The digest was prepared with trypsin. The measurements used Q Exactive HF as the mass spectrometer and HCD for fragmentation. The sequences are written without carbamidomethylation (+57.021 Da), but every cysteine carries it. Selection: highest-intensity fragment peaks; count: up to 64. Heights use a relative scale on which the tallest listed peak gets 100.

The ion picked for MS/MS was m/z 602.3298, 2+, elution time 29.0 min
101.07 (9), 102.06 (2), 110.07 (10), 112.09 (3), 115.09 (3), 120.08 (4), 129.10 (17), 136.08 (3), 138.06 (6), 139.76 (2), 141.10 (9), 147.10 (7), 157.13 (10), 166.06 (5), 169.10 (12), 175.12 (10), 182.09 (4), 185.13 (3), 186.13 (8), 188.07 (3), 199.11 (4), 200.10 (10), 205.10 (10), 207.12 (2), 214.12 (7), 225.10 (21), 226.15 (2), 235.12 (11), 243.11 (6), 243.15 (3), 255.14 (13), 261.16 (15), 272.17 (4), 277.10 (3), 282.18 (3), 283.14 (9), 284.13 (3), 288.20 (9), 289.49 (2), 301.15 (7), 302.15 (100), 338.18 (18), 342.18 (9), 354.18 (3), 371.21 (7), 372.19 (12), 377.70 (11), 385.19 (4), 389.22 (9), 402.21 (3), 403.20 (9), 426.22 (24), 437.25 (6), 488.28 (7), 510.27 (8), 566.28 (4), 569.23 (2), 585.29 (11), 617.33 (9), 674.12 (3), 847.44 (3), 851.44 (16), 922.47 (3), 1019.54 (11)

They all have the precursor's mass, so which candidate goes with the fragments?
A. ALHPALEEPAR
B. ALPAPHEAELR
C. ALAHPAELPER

Best fit: B
b and y ions matched in the spectrum: 5 for A, 12 for B and 4 for C.

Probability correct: 0.99
Peaks accounted for: y7++ 426.22 | y7+ 851.44 | y6++ 377.70 | y9+ 1019.54 | a2+ 157.13 | immonium H 110.07 | y1+ 175.12 | y2+ 288.20 | y5+ 617.33 | y9++ 510.27 | y4+ 488.28 | b3+ 282.18 | b2+ 185.13 | y8+ 922.47 | immonium R-NH3 112.09 | immonium E 102.06